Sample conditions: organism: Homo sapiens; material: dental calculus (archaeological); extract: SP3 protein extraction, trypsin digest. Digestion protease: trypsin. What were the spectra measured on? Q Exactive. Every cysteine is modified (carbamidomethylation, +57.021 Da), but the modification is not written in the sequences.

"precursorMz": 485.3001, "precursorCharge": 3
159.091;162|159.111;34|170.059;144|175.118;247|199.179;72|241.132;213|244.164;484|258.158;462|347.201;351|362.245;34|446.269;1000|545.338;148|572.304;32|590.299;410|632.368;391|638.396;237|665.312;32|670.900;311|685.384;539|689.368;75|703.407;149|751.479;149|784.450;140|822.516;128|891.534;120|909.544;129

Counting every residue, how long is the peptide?
14 residues.

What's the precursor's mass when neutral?
1452.878 Da; that is (m/z − 1.00728) times 3.

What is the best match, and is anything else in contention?
IGTRPLLASVVATR
How sure: almost certain, 99%

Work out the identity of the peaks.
[(175.12, "y_1"), (244.16, "a_3"), (258.16, "y_2-H2O"), (347.20, "y_3"), (446.27, "y_4"), (545.34, "y_5"), (632.37, "y_6"), (638.40, "b_6"), (670.90, "y_13^2+"), (703.41, "y_7"), (751.48, "b_7"), (822.52, "b_8"), (891.53, "b_9-H2O"), (909.54, "b_9")]

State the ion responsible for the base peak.
The signal at m/z 446.269 corresponds to y_4, namely the last 4 residues (VATR), charge 1+.

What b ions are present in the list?
b6, b7, b8 and b9.

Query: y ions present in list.
y1, y3, y4, y5, y6, y7 and y13.